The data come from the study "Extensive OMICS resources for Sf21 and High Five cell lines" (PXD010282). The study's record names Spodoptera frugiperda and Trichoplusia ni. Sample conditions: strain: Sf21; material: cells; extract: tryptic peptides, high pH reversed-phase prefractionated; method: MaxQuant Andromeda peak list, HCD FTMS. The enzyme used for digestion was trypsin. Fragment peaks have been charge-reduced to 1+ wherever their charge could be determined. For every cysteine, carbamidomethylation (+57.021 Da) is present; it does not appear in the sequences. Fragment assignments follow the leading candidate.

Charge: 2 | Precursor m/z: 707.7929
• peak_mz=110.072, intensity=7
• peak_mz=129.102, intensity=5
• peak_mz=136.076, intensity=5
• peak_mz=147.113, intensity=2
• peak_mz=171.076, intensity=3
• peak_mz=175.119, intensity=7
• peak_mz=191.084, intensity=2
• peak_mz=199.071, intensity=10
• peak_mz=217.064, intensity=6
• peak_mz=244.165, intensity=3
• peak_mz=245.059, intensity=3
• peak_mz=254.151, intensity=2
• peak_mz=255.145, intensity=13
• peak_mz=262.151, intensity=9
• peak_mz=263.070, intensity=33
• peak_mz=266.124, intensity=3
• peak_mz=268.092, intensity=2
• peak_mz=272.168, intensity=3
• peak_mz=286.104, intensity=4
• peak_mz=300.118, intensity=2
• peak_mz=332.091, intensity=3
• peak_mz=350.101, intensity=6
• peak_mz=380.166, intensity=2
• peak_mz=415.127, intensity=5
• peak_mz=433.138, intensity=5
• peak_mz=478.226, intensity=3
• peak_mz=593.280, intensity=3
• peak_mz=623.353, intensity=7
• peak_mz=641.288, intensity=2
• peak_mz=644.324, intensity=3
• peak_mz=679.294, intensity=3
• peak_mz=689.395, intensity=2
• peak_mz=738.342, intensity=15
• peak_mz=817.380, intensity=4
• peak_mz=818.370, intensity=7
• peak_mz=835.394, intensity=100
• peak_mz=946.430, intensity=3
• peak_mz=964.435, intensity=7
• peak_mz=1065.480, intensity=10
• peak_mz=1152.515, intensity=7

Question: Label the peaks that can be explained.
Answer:
175.119: y1 +R
262.151: y2 +S
478.226: y4 +SE
641.288: y5 +Y
738.342: y6 +P
835.394: y7 +P
964.435: y8 +E
1065.480: y9 +T
1152.515: y10 +S
263.070: b2 +M(ox)D
350.101: b3 +S
817.380: y7-H2O
818.370: y7-NH3
946.430: y8-H2O
199.071: b2-CH4SO
245.059: b2-H2O
286.104: b3-CH4SO
332.091: b3-H2O
433.138: b4-H2O
136.076: immonium Y

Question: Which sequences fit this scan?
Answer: M(ox)DSTEPPYSESR
Chance of being right: 99%
Next best: none

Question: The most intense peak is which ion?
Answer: The annotation at m/z 835.394 is y7, which stands for the last 7 residues (PPYSESR), charge 1+.

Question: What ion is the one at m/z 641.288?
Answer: The peak at m/z 641.288 is the ion y5, which here means the last 5 residues (YSESR), charge 1+.

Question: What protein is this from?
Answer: Elongation factor 1-alpha (Q26487, Spodoptera frugiperda), residues 141 to 152; the same sequence is also encoded elsewhere (other genes: 4).

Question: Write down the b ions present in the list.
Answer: b2 and b3.